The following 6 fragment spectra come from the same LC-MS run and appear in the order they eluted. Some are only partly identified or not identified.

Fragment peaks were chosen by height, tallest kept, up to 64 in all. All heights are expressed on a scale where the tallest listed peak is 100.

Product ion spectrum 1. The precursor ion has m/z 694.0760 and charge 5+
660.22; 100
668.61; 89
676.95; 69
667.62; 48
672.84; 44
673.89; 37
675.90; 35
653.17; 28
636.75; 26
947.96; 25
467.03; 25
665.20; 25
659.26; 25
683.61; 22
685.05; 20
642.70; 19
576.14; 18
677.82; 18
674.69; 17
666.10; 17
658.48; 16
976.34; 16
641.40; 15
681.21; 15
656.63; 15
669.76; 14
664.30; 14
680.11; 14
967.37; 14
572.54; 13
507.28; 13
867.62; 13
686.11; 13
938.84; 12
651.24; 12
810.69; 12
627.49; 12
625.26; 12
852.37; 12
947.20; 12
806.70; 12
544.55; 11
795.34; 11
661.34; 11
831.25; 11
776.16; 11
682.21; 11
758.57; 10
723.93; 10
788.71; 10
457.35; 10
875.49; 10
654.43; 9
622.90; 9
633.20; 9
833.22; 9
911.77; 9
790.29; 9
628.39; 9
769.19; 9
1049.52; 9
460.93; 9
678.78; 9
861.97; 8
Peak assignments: nothing assigned
Best candidate: unassigned

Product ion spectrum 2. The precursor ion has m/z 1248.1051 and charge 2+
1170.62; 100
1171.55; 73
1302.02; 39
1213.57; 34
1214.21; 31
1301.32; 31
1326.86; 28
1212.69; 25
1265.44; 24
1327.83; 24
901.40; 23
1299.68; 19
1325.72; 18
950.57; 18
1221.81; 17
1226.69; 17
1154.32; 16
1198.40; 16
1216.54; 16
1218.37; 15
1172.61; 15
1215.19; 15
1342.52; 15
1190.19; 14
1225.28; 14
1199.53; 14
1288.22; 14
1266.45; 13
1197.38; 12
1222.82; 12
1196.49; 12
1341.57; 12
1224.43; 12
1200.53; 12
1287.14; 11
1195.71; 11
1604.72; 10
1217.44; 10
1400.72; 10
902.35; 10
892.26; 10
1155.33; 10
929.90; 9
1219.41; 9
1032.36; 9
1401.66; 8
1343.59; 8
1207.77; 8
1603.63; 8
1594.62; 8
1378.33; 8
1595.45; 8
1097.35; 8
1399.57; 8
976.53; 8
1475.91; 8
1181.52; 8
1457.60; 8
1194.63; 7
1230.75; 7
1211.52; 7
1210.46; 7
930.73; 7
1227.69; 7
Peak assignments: nothing assigned
Best candidate: not identified

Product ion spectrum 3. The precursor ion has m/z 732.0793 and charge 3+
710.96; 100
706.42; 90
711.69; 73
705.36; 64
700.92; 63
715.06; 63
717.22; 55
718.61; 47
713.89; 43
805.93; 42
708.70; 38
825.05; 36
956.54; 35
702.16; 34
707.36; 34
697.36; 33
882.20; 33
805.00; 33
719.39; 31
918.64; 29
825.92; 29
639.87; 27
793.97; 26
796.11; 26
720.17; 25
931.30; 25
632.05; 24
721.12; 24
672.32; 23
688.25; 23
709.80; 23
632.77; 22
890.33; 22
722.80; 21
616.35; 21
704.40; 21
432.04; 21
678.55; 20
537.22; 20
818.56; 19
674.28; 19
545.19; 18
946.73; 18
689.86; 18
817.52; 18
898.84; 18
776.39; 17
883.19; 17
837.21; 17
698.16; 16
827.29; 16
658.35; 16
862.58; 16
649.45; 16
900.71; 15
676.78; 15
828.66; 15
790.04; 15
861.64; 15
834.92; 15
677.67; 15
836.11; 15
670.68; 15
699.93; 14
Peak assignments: nothing assigned
Best candidate: unknown

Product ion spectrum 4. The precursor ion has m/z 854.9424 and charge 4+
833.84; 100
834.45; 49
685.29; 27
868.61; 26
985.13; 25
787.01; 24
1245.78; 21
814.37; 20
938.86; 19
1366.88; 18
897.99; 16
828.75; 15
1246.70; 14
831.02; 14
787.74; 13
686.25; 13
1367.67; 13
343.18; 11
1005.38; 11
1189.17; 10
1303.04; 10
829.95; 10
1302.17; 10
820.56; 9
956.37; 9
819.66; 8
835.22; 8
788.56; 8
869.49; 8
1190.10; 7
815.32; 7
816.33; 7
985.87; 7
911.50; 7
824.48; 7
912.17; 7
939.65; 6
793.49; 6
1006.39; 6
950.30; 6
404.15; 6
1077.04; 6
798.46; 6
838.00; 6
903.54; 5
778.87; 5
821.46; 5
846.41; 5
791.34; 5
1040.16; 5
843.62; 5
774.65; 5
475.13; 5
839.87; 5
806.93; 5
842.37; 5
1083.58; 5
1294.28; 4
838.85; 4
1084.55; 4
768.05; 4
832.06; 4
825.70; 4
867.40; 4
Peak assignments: nothing assigned
Best candidate: none found

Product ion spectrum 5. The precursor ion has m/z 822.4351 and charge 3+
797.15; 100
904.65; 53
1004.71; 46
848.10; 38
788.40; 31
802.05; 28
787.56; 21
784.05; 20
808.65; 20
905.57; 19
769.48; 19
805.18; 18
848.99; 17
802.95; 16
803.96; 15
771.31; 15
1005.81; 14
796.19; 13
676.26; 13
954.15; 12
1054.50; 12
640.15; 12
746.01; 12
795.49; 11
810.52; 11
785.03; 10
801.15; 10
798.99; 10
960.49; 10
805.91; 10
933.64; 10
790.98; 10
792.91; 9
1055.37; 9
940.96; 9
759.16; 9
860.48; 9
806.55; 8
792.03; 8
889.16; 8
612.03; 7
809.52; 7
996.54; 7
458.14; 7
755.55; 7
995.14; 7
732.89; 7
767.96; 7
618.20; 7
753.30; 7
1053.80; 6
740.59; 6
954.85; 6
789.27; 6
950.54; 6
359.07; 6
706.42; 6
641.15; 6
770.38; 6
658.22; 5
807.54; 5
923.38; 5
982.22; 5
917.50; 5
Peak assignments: 618.20 y6+; 755.55 y14++; 784.05 y15++ +G; 848.10 y17++ +GA; 904.65 y18++ +I; 954.15 y19++ +V; 1004.71 y20++ +T; 1054.50 y21++ +V; 359.07 b3+ +DDQ; 458.14 b4+ +V; 658.22 b6+ +TV; 771.31 b7+ +I; 797.15 b15++; 889.16 b17++ +AL; 640.15 b6-H2O+; 753.30 b7-H2O+
Best candidate: DDQVTVIGAGVTLH[Carbamidomethyl]EALAAAESLK (40%); alternatively DDQVTVIGAGVTLHE[Carbamidomethyl]ALAAAESLK (15%); alternatively DDQVTVIGAGVTLHEALAAAE[Carbamidomethyl]SLK (10%)

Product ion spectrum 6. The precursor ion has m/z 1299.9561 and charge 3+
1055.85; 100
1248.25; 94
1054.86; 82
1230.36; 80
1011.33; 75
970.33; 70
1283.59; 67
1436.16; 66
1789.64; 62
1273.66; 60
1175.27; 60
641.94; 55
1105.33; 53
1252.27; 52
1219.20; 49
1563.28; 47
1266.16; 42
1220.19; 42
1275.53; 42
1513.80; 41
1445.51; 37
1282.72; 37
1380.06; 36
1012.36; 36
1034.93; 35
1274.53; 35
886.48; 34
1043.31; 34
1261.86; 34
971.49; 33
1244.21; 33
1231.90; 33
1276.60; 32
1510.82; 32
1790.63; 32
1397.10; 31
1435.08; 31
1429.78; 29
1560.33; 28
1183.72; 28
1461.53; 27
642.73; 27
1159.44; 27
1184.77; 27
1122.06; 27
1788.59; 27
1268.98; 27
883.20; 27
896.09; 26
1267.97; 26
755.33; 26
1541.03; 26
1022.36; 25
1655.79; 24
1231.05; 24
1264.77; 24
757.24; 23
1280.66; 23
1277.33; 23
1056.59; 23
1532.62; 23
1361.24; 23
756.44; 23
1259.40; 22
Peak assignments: 755.33 y7+; 883.20 y8+ +Q; 1011.33 y10+ +GA; 1054.86 y18++; 1183.72 y21++ +GTV; 1219.20 y22++ +A; 1283.59 y23++ +Q; 1461.53 b13+; 1532.62 b14+ +A; 1789.64 b17+ +GTV; 1012.36 y10+ isotope; 1790.63 b17+ isotope
Best candidate: DLDKAN[Deamidated]YLSQALQAGTVWINC[Carbamidomethyl]YDVFGAQSPFGGYK (15%); alternatively DLDKANYLSQ[Deamidated]ALQAGTVWINC[Carbamidomethyl]YDVFGAQSPFGGYK (10%); alternatively DLDKANYLSQALQ[Deamidated]AGTVWINC[Carbamidomethyl]YDVFGAQSPFGGYK (10%); alternatively DLDKANYLSQALQAGTVWINC[Carbamidomethyl]YDVFGAQ[Deamidated]SPFGGYK (5%)

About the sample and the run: The proteins underwent trypsin digestion. Precursor fragmentation: CID. Fragment masses are of low resolution, good to about 0.5 m/z.